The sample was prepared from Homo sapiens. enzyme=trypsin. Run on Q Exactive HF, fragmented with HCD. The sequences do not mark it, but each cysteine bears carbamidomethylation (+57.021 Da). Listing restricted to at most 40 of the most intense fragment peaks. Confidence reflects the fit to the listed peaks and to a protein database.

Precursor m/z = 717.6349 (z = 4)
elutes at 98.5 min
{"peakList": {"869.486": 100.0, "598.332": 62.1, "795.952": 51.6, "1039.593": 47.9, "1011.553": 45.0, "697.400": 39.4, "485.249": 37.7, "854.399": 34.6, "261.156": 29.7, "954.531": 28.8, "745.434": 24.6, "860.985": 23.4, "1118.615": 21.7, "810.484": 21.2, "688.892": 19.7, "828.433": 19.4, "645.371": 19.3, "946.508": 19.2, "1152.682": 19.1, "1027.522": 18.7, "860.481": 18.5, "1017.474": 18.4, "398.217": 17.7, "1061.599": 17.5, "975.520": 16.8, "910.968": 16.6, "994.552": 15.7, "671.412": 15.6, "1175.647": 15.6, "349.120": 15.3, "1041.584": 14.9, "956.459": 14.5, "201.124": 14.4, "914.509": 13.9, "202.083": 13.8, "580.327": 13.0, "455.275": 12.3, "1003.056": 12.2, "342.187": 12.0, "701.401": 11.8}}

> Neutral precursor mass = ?
Using (m/z − 1.00728) × 4, the mass is 2866.510 Da.

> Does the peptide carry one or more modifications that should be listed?
Yes. Modification entry: oxidation on M5.

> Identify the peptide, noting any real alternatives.
GISNM(+15.99)LDVNGLFTLSHITQLVLSHNK, very high

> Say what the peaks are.
201.12 (internal IS); 202.08 (internal SN); 261.16 (y2); 349.12 (internal SNM(+15.99)); 398.22 (y3); 485.25 (y4); 580.33 (y5-H2O); 598.33 (y5); 645.37 (y11^2+); 688.89 (y12^2+); 697.40 (y6); 745.43 (y13^2+); 795.95 (y14^2+); 810.48 (y7); 860.48 (y15-H2O^2+); 860.99 (y15-NH3^2+); 869.49 (y15^2+); 954.53 (y17^2+); 1003.06 (y18-NH3^2+); 1011.55 (y18^2+); 1017.47 (b10); 1039.59 (y9); 1118.62 (y20^2+); 1152.68 (y10)

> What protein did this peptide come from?
Ras suppressor protein 1 (RSU1, Q15404), residues 26 to 51.

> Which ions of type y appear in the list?
y2, y3, y4, y5, y6, y7, y9, y10, y11, y12, y13, y14, y15, y17, y18 and y20.

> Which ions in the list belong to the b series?
b10.